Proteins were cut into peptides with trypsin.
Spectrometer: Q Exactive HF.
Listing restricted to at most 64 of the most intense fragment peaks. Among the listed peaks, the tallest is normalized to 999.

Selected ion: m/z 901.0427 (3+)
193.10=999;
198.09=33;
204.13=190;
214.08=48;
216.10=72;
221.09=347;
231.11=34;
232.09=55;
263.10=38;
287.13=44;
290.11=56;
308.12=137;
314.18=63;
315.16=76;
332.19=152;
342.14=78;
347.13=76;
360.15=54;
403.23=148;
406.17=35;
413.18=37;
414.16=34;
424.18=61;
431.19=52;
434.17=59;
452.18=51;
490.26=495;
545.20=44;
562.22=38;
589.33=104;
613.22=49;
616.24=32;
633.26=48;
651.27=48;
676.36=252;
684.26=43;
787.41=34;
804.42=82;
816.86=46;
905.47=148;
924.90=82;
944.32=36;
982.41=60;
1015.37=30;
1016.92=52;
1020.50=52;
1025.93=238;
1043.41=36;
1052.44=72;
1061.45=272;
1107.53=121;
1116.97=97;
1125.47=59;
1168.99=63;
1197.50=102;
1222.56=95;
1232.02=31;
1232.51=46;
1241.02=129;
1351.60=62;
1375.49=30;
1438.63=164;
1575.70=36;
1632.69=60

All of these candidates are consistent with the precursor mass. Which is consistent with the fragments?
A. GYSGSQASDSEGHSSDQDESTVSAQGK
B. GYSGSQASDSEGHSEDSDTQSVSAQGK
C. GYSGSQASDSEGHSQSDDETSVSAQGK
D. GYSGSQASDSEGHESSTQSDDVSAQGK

Choice B (GYSGSQASDSEGHSEDSDTQSVSAQGK).

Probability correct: 0.99
Fragment annotation:
193.10 a2
198.09 internal-SQ-18
204.13 y2
214.08 internal-SGS-18
216.10 internal-SQ
221.09 b2
232.09 internal-SGS
287.13 internal-SQA
290.11 b3-18
308.12 b3
314.18 y3-18
315.16 y3-17
332.19 y3
347.13 b4-18
360.15 internal-SGSQ
403.23 y4
424.18 a5
434.17 b5-18
452.18 b5
490.26 y5
562.22 b6-18
589.33 y6
633.26 b7-18
651.27 b7
676.36 y7
804.42 y8
816.86 y16^2+
905.47 y9
924.90 y18^2+
982.41 y19^2+
1016.92 y20-18^2+
1020.50 y10
1025.93 y20^2+
1052.44 y21-18^2+
1061.45 y21^2+
1107.53 y11
1116.97 y22-17^2+
1125.47 y22^2+
1168.99 y23^2+
1197.50 y24^2+
1222.56 y12
1232.51 y25-17^2+
1241.02 y25^2+
1351.60 y13
1438.63 y14
1575.70 y15